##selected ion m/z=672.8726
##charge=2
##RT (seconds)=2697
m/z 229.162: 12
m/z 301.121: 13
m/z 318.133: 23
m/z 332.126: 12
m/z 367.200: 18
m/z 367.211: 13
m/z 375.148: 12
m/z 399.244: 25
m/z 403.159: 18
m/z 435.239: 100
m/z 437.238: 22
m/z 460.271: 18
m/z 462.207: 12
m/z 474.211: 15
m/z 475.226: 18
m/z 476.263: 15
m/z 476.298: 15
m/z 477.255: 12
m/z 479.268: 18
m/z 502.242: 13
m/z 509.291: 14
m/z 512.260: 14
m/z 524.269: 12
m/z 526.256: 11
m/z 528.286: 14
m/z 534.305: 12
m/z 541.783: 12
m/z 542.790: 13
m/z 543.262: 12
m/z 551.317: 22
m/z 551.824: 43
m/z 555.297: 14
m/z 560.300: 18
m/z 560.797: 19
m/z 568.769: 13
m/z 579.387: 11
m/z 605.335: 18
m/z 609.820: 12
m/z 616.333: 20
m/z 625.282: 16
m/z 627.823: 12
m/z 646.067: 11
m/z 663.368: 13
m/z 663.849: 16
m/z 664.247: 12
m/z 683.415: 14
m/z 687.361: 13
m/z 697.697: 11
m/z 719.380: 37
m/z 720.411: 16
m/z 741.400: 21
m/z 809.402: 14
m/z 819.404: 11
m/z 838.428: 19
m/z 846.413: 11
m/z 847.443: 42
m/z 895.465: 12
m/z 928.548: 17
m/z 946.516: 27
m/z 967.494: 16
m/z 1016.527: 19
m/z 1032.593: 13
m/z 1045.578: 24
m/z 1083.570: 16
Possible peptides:
* LWVVQNAVPYR (confident, 99%)
Theoretical neutral mass: 1343.7350 Da | Error: -3.2 ppm | Backbone bonds with an ion: 8 of 10 | Precursor neutral mass: 1343.731 Da | Order taken from the database: P9-R11
Ions assigned: 435.24 y3, 534.31 y4, 605.34 y5, 719.38 y6, 847.44 y7, 946.52 y8, 1045.58 y9, 616.33 y10++, 399.24 b3

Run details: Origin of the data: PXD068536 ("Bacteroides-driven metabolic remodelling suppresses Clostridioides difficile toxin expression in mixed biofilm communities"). Species of origin: Phocaeicola dorei CL02T00C15. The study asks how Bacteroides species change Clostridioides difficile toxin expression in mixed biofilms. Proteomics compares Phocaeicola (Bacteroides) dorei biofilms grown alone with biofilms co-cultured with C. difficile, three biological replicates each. Conditions of this sample: strain: CL02T00C15; medium: SAB+ broth. The proteins were cleaved with trypsin. Data acquired on timsTOF Pro.